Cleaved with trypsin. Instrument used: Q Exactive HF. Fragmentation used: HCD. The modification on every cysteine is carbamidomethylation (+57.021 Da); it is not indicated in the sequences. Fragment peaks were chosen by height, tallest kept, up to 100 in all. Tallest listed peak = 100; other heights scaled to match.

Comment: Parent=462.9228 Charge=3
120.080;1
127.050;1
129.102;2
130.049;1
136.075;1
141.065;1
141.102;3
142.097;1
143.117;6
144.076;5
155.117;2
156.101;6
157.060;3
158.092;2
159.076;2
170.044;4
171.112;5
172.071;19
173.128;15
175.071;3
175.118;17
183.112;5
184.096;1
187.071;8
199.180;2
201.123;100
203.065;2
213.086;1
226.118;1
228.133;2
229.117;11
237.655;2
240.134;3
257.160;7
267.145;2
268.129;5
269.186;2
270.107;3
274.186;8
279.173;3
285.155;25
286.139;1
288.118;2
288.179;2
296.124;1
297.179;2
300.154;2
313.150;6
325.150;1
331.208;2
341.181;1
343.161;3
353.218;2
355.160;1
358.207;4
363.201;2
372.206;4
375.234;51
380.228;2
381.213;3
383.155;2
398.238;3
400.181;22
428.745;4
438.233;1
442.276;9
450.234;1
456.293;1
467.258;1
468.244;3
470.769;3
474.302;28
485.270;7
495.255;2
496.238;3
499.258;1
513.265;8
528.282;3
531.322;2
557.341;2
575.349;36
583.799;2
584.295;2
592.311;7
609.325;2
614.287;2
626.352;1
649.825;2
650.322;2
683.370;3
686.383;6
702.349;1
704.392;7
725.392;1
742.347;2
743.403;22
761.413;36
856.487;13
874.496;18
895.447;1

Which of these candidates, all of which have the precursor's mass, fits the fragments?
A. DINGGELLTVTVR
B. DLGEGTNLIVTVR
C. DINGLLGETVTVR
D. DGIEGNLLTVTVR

Which one? C, DINGLLGETVTVR. The number of matched b and y ions is 10 for A, 7 for B, 17 for C and 8 for D.

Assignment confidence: confident
Assignments: 143.117 (internal GL-CO), 144.076 (internal NG-CO), 158.092 (y1-NH3), 159.076 (internal GE-CO), 171.112 (internal GL), 172.071 (internal NG), 175.118 (y1), 187.071 (internal GE), 201.123 (a2), 228.133 (internal IN), 229.117 (b2), 237.655 (y4^2+), 257.160 (y2-NH3), 270.107 (internal GET-H2O), 274.186 (y2), 279.173 (y5-H2O^2+), 285.155 (internal ING), 288.118 (internal GET), 288.179 (y5^2+), 300.154 (internal LGE), 325.150 (b3-H2O), 343.161 (b3), 358.207 (y3-NH3), 372.206 (y7-H2O^2+), 375.234 (y3), 381.213 (y7^2+), 383.155 (b4-NH3), 398.238 (internal INGL), 400.181 (b4), 428.745 (y8-H2O^2+), 456.293 (y4-H2O), 474.302 (y4), 485.270 (a5), 495.255 (b5-H2O), 496.238 (b5-NH3), 513.265 (b5), 557.341 (y5-H2O), 575.349 (y5), 609.325 (b6-NH3), 626.352 (b6), 683.370 (b7), 686.383 (y6-H2O), 704.392 (y6), 743.403 (y7-H2O), 761.413 (y7), 856.487 (y8-H2O), 874.496 (y8), 895.447 (b9-H2O)